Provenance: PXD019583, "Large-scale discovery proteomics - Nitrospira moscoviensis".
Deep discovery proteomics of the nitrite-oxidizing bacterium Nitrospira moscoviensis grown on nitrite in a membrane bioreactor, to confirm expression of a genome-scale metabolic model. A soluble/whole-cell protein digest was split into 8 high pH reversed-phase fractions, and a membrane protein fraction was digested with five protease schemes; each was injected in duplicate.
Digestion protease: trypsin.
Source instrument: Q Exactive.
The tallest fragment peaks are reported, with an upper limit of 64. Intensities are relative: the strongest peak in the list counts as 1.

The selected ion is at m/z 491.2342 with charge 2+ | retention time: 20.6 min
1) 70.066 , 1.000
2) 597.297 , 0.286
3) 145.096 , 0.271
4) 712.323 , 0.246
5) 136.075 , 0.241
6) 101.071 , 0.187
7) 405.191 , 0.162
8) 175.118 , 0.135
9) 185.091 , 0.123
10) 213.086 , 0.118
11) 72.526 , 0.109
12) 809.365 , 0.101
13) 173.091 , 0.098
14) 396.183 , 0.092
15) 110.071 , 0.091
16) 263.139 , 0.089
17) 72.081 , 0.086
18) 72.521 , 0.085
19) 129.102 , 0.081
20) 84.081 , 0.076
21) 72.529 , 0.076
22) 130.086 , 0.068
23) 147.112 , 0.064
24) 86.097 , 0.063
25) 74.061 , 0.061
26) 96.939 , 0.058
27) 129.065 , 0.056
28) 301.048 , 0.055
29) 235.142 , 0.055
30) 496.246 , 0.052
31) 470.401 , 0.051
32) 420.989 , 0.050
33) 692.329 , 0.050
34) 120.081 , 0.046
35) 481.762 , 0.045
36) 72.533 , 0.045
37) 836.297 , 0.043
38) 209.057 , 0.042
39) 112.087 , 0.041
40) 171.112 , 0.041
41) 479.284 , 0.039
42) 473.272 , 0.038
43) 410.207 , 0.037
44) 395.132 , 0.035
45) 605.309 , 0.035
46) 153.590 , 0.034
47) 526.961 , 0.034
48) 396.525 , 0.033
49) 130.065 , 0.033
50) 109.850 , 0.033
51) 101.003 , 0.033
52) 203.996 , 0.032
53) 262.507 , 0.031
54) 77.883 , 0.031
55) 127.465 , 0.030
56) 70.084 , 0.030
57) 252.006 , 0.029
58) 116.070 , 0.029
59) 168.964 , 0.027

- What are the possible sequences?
  TAPDTSSFR (confidence 99%)

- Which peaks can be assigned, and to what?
  70.066 P immonium, 597.297 y5, 145.096 a2, 712.323 y6, 405.191 y7 2+, 175.118 y1, 185.091 int. PD-CO, 213.086 int. PD, 173.091 b2, 396.183 y7-H2O 2+, 74.061 a1, 496.246 y4, 120.081 F immonium, 112.087 R-NH3 immonium

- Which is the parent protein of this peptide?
  DUF481 domain-containing protein (NITMOv2_0200, A0A0K2G6T4), residues 259 to 267.

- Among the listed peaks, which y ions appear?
  y1, y4, y5, y6 and y7.

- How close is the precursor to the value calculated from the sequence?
  Error in ppm: -2.5 (calculated m/z 491.2354).